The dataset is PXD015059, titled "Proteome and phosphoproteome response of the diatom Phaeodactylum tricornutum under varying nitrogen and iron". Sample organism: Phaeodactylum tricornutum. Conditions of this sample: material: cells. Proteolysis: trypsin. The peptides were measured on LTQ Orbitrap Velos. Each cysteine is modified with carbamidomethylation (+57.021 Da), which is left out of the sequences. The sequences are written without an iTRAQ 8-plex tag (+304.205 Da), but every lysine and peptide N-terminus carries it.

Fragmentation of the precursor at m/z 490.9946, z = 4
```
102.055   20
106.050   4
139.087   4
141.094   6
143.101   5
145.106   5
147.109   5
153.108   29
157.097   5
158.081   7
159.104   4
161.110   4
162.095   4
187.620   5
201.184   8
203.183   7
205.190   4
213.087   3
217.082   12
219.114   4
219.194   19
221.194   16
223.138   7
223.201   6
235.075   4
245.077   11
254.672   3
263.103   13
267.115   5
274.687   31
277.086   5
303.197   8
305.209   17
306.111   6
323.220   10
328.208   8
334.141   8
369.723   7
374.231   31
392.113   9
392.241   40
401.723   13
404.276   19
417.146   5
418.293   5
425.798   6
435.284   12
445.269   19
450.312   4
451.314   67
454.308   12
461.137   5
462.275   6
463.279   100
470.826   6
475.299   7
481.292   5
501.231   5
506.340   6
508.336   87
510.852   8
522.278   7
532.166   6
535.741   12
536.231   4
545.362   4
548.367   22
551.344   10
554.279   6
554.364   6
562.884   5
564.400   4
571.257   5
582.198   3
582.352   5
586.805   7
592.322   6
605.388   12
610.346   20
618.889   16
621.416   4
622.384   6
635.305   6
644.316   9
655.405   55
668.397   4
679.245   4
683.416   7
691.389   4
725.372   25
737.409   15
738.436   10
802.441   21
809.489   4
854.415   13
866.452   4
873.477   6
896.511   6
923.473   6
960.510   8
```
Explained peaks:
mz,ion
102.055,immonium E
217.082,internal-DE-CO
235.075,internal-M(ox)S
245.077,internal-DE
254.672,y2²⁺
263.103,internal-FD
277.086,internal-EM(ox)
305.209,intact tag
306.111,internal-M(ox)SA
328.208,y3²⁺
369.723,y4-CH4SO²⁺
392.113,internal-DEM(ox)
392.241,b1
401.723,y4²⁺
435.284,a2
445.269,b2-H2O
451.314,y1
463.279,b2
508.336,y2
522.278,y7-CH4SO²⁺
554.279,y7²⁺
582.352,a3
610.346,b3
655.405,y3
725.372,b4
738.436,y4-CH4SO
802.441,y4
854.415,b5
873.477,y5
896.511,y6-CH4SO
960.510,y6
Sequence: SAFDEM(ox)SAM(ox)FGK (prob. 0.99)
Molecular formula: C71[13C]14H133N19[15N]2O27S2; Monoisotopic mass: 1959.9532 Da; Precursor mass error: -2.0 ppm; Matched intensity: 54%; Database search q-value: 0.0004; Protein match: magnesium chelatase (CHLH, B5Y3F4); Residues: 864-875; Protein's organism: Phaeodactylum tricornutum; Order not fixed by the main ion series: none